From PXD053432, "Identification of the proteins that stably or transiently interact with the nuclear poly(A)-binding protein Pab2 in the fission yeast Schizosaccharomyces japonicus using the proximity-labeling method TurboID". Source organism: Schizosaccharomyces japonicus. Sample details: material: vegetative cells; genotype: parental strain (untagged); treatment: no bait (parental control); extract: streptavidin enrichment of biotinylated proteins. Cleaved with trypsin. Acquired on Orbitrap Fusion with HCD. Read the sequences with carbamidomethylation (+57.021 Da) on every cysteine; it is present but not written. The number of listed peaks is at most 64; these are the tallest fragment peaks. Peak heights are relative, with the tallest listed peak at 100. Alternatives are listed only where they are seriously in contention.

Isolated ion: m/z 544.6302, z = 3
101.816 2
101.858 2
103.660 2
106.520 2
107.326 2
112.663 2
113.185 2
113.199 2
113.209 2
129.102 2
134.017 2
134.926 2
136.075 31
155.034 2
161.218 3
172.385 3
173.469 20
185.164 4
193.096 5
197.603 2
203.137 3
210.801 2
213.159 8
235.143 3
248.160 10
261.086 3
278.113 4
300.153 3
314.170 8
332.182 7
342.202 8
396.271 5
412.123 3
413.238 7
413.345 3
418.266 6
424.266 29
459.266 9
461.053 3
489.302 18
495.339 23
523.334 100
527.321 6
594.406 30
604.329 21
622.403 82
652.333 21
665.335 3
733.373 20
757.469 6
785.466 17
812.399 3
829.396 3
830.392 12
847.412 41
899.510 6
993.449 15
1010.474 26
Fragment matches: 523.334 -> b5, 622.403 -> b6, 847.412 -> y8, 136.075 -> immonium Y, 594.406 -> a6, 424.266 -> b4, 1010.474 -> y9, 495.339 -> a5, 604.329 -> y6, 733.373 -> y7, 489.302 -> y5, 785.466 -> b7, 993.449 -> y9-NH3, 830.392 -> y8-NH3, 248.160 -> y2, 213.159 -> int(LV), 899.510 -> b8, 418.266 -> y4, 757.469 -> a7, 396.271 -> a4, 278.113 -> int(YN), 185.164 -> int(LV-CO), 829.396 -> y8-H2O, 129.102 -> y1-H2O
Interpretation: RGPLVVYNEDAGITK
Chance of being right: 0.99
Molecular formula: C72H118N20O23
Mass error: +0.6 ppm
Explained intensity: 77%
Protein match: 60S ribosomal protein L2 (rpl4, T0TB34)
Taxon: Schizosaccharomyces japonicus
Observed mass: 1630.869 Da
Order taken from the database: R1-L4, G12-I13, T14-K15